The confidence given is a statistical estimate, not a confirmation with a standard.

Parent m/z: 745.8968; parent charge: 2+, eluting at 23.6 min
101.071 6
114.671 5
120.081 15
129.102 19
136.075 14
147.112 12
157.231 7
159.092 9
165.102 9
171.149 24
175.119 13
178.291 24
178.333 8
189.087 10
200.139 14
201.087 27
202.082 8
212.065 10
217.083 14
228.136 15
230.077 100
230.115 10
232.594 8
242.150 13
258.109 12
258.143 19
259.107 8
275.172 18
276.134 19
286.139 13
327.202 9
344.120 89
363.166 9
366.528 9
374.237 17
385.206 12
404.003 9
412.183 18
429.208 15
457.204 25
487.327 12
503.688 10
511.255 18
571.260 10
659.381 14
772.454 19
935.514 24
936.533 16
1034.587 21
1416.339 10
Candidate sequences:
  NDNIVYIGDLVQK (confidence 99%)
Precursor mass error: +0.9 ppm
Share of listed intensity explained: 59%
Backbone bonds with an ion: 10 of 12
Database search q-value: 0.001
Neutral mass: 1489.779 Da
Order taken from the database: N1-D2, G8-D9
What each peak is: 101.071 is immonium Q | 129.102 is y1-H2O | 136.075 is immonium Y | 147.112 is y1 | 200.139 is internal NI-CO | 202.082 is a2 | 212.065 is b2-H2O | 228.136 is internal NI | 230.077 is b2 | 258.143 is y2-NH3 | 275.172 is y2 | 286.139 is internal IGD | 327.202 is internal NIV | 344.120 is b3 | 374.237 is y3 | 385.206 is internal GDLV | 429.208 is a4 | 457.204 is b4 | 487.327 is y4 | 659.381 is y6 | 772.454 is y7 | 935.514 is y8 | 1034.587 is y9

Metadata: The sample was digested using trypsin. Measurements were performed with Orbitrap Fusion Lumos as the instrument.